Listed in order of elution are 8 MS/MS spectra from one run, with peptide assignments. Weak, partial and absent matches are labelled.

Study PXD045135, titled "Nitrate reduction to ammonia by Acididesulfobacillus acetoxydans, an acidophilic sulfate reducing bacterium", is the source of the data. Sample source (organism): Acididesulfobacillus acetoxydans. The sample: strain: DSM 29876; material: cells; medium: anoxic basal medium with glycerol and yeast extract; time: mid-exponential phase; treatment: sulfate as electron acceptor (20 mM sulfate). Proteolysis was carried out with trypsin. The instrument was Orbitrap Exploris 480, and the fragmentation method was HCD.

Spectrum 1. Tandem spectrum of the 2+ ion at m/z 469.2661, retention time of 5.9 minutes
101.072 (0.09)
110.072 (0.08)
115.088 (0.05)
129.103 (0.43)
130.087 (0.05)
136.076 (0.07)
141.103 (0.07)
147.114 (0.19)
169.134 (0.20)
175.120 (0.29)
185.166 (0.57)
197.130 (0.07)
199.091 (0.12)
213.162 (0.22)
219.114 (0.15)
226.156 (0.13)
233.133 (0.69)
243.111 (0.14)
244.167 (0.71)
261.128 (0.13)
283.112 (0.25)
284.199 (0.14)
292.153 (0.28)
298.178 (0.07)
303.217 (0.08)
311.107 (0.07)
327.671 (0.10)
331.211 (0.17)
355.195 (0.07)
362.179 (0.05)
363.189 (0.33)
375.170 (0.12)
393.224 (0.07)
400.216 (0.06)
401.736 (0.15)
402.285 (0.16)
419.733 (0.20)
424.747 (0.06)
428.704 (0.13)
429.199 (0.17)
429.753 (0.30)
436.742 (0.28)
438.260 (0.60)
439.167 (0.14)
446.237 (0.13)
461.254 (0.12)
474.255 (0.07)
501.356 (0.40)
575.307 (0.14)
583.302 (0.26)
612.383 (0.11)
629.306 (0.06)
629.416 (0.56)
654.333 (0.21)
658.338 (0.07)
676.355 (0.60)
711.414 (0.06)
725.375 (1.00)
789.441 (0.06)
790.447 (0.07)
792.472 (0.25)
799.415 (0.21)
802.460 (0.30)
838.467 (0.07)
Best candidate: VIAAHDVGR, fairly high, 95%
Bonds covered: 7 of 8
Fragment ions:
y_7	725.375
a_2	185.166
y_7^2	363.189
y_1	175.120
y_5^2	292.153
y_5	583.302
b_2	213.162
y_6	654.333
y_8^2	419.733
y_3	331.211
b_3	284.199
y_4	446.237
y_6^2	327.671
Imm-H	110.072
y_8	838.467
int(IAAH)	393.224
Probably co-isolated: M[Oxidation]ITTTEPK (2+), giving y_1 147.114, y_2 244.167, b_2 261.128, b_3 362.179, y_5 575.307, y_6 676.355, y_7 789.441

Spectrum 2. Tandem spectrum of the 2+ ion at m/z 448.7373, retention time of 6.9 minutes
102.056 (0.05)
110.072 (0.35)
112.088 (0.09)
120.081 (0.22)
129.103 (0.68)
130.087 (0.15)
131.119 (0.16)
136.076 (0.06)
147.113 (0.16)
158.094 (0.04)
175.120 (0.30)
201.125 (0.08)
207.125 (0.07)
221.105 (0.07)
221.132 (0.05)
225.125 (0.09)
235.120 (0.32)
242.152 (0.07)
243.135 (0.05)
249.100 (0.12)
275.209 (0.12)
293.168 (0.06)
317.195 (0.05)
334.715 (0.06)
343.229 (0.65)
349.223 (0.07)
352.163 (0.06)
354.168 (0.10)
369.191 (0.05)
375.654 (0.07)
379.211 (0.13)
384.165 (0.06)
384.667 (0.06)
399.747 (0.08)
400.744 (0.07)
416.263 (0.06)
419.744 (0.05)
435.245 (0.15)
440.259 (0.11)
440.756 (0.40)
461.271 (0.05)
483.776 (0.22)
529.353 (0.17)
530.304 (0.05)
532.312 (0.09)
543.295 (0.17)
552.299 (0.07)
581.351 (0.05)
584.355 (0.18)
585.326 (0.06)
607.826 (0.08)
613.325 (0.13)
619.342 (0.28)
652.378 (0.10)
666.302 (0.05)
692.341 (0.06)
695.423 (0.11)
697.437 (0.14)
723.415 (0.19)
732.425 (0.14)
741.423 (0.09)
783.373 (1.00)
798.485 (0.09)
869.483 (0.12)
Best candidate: no peptide assigned

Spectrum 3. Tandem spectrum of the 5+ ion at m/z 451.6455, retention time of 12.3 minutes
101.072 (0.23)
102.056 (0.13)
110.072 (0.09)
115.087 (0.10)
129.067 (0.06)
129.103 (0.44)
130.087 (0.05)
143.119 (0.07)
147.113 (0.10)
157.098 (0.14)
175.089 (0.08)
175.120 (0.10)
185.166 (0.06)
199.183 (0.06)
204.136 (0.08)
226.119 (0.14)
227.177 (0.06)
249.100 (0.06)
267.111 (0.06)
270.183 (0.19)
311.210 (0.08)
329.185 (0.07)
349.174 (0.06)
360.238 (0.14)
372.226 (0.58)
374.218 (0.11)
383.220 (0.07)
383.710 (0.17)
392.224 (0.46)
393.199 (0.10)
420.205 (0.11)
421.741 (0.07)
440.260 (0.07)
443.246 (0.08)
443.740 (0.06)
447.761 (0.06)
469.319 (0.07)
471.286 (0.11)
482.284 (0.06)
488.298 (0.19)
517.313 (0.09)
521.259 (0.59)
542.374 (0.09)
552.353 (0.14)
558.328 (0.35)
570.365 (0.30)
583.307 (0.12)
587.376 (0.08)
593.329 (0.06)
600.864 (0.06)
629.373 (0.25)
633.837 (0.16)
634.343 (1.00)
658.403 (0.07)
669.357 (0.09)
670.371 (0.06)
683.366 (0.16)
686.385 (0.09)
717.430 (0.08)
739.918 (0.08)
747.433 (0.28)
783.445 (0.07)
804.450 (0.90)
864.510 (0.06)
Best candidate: not identified

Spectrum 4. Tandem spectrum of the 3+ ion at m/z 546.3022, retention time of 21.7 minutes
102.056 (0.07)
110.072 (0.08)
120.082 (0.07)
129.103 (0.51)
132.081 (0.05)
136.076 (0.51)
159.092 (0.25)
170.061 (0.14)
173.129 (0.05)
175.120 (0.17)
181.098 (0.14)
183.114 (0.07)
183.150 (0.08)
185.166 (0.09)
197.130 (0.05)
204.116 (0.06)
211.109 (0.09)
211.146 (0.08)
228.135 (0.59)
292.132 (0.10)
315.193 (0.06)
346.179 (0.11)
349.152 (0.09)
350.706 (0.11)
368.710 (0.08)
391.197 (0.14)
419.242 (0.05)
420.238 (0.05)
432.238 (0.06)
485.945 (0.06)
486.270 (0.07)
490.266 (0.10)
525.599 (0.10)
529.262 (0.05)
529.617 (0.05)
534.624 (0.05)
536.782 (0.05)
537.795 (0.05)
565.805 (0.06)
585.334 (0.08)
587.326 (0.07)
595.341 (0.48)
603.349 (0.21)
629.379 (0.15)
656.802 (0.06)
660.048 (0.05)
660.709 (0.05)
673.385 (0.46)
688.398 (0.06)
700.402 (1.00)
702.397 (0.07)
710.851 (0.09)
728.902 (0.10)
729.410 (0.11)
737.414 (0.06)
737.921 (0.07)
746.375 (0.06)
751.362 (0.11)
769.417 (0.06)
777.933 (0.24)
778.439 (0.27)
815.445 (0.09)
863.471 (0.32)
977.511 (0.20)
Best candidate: YQGVPKLDYERLR, fairly high, 90%
Bonds covered: 6 of 12
Fragment ions:
Imm-Y	136.076
y_9^2	595.341
y_11^2	673.385
y_1	175.120
y_12-NH3^2+i	729.410
y_12-NH3^2	728.902
b_2	292.132
b_3	349.152
y_5^2	368.710
Imm-E	102.056
y_12^2+i	737.921
int(PKLDYE)	746.375
y_12^2	737.414
Probably co-isolated: INYPLVSER (2+), giving b_2 228.135, b_3 391.197, y_4 490.266, y_5 603.349, b_6 700.402, y_7 863.471, y_8 977.511

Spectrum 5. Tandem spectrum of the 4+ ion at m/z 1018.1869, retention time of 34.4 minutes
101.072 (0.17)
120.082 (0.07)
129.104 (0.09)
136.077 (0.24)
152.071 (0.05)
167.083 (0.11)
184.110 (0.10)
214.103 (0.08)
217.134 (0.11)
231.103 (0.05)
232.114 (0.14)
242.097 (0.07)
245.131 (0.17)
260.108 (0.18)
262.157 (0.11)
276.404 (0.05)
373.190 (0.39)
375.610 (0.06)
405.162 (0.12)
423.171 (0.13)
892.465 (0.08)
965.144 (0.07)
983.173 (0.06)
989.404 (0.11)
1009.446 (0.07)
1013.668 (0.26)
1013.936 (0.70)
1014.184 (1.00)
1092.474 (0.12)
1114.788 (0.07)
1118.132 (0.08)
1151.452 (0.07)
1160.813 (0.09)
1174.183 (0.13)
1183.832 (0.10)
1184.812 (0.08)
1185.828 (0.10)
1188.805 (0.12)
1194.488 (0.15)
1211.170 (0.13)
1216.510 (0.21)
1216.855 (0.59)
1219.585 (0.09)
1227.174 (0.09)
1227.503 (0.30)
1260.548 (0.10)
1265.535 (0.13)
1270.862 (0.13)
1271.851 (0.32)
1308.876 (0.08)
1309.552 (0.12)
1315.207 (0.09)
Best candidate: no reliable match

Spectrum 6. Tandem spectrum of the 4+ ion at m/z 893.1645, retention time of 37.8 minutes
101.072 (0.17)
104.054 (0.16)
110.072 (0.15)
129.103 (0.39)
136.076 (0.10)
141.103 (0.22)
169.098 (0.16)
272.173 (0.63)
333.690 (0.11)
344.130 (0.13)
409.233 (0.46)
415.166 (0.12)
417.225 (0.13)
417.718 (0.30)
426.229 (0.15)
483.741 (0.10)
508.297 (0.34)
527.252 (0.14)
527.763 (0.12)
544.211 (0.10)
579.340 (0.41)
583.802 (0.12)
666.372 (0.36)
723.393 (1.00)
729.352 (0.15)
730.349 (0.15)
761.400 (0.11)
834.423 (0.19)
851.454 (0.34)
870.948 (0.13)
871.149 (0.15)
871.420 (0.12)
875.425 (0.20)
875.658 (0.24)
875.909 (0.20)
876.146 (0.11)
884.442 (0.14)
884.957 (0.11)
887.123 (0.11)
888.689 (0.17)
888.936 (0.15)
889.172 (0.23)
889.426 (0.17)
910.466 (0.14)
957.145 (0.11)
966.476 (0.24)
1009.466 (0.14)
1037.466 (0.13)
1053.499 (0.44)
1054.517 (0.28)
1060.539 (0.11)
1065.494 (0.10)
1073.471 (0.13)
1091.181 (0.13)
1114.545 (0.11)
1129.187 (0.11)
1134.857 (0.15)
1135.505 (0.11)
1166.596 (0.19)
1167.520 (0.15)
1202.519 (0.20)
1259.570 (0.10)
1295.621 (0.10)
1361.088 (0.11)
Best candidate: no peptide assigned

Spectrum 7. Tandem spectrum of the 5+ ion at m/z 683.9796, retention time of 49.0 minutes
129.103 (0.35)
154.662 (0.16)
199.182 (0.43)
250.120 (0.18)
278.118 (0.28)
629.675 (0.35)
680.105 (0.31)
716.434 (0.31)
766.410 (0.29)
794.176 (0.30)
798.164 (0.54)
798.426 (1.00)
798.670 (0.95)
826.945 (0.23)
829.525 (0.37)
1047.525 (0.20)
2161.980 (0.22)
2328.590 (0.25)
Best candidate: no confident match

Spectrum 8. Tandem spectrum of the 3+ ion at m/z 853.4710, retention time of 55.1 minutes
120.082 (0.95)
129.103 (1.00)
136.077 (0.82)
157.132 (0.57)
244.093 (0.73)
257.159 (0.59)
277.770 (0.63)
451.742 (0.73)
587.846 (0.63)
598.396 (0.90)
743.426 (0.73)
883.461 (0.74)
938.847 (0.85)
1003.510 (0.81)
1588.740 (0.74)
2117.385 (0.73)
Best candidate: not identified